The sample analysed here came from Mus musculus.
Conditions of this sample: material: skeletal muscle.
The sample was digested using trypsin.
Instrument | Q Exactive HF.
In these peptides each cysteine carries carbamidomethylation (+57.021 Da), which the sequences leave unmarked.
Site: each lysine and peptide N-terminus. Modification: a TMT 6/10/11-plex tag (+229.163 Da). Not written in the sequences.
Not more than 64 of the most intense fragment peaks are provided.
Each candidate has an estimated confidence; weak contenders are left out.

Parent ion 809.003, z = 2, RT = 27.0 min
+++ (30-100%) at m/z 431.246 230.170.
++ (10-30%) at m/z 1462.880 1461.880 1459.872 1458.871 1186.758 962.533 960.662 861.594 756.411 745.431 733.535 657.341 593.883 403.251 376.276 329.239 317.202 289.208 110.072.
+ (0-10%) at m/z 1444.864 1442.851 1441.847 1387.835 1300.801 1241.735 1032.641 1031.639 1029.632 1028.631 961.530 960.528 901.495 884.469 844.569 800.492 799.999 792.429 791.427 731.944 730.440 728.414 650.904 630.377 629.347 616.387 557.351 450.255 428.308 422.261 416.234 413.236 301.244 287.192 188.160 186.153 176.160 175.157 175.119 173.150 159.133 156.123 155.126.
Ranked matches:
  SNPEVQKK, 99%
Elemental formula: C63[13C]12H128N15[15N]3O20 | Monoisotopic mass: 1615.9866 Da | Intensity explained: 52% | Backbone bonds with an ion: 6 of 7 | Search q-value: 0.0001 | Source protein: Kelch-like protein 41 (Klhl41, A2AUC9) | Observed mass: 1615.991 Da | Order taken from the database: P3-E4
Assigned peaks:
mz,ion
230.170,tag ion
431.246,b2+
1186.758,y6+
657.341,b4+
317.202,b1+
376.276,y1+
733.535,y2+
861.594,y3+
403.251,a2+
593.883,y6++
960.662,y4+
756.411,b5+
289.208,a1+
800.492,parent-NH3++
884.469,b6+
629.347,a4+
728.414,a5+
844.569,y3-NH3+
1300.801,y7+
650.904,y7++
799.999,parent-H2O++
413.236,b2-H2O+
1241.735,b7+